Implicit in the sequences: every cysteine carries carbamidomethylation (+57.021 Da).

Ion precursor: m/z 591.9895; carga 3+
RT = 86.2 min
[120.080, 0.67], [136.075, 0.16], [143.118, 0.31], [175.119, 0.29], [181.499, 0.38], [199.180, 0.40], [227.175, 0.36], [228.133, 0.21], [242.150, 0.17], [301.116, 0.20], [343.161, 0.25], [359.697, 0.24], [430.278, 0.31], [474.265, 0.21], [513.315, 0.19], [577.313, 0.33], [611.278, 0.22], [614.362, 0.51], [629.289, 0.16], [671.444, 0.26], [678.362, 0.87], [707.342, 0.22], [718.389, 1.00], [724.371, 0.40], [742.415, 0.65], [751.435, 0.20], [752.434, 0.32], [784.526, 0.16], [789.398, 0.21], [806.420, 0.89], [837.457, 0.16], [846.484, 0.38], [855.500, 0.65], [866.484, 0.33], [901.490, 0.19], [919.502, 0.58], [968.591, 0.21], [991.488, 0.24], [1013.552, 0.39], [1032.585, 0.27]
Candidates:
#1 INDAAGSIILQTM(+15.99)AALR, 0.99
PTMs: oxidation on M13
Formula: C75H132N22O25S
Theoretical neutral mass: 1772.9455 Da
Precursor mass error: +0.7 ppm
Share of listed intensity explained: 46%
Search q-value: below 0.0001
Taxon: Toxoplasma gondii
Order not fixed by the main ion series: I1-N2, A4-S7, A14-L16
Assignments:
[120.080, 0.67] unassigned, [136.075, 0.16] unassigned, [143.118, 0.31] unassigned, [175.119, 0.29] y1, [181.499, 0.38] unassigned, [199.180, 0.40] unassigned, [227.175, 0.36] unassigned, [228.133, 0.21] b2, [242.150, 0.17] unassigned, [301.116, 0.20] NDA internal, [343.161, 0.25] b3, [359.697, 0.24] unassigned, [430.278, 0.31] y4, [474.265, 0.21] unassigned, [513.315, 0.19] y5-CH4SO, [577.313, 0.33] y5, [611.278, 0.22] b7-H2O, [614.362, 0.51] y6-CH4SO, [629.289, 0.16] b7, [671.444, 0.26] unassigned, [678.362, 0.87] y6, [707.342, 0.22] unassigned, [718.389, 1.00] unassigned, [724.371, 0.40] unassigned, [742.415, 0.65] unassigned, [751.435, 0.20] unassigned, [752.434, 0.32] unassigned, [784.526, 0.16] unassigned, [789.398, 0.21] y7-NH3, [806.420, 0.89] y7, [837.457, 0.16] unassigned, [846.484, 0.38] unassigned, [855.500, 0.65] y8-CH4SO, [866.484, 0.33] unassigned, [901.490, 0.19] y8-H2O, [919.502, 0.58] y8, [968.591, 0.21] y9-CH4SO, [991.488, 0.24] unassigned, [1013.552, 0.39] unassigned, [1032.585, 0.27] y9

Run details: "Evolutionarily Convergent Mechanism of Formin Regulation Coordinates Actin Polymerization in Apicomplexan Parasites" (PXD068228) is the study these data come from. The sample was taken from Toxoplasma gondii ME49. Enzyme used for proteolysis: trypsin. Analysis was carried out on Orbitrap Eclipse.